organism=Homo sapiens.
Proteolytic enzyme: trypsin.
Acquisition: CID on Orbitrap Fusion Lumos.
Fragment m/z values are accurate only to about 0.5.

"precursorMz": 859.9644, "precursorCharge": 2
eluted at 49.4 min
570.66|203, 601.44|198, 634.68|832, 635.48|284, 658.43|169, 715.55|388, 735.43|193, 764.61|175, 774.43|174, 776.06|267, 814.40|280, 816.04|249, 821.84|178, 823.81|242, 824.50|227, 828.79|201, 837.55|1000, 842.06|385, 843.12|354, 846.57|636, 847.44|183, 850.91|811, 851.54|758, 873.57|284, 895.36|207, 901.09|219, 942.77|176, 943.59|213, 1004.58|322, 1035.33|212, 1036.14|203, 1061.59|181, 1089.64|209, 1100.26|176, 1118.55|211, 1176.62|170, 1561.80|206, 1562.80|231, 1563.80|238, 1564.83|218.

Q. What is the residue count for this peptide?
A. Residue count: 13.

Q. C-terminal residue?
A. That is lysine (K).

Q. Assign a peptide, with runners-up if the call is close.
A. (tmt)-AQNSSGVMGGPQK(tmt)
Estimated probability: 0.99

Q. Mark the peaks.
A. y3+ = 601.44, y4+ = 658.43, y5+ = 715.55, y6+ = 846.57, y9+ = 1089.64, y10+ = 1176.62, b6+ = 774.43, b7+ = 873.57, b8+ = 1004.58, b9+ = 1061.59, b10+ = 1118.55, prec-H2O++ = 850.91, y6+ iso1 = 847.44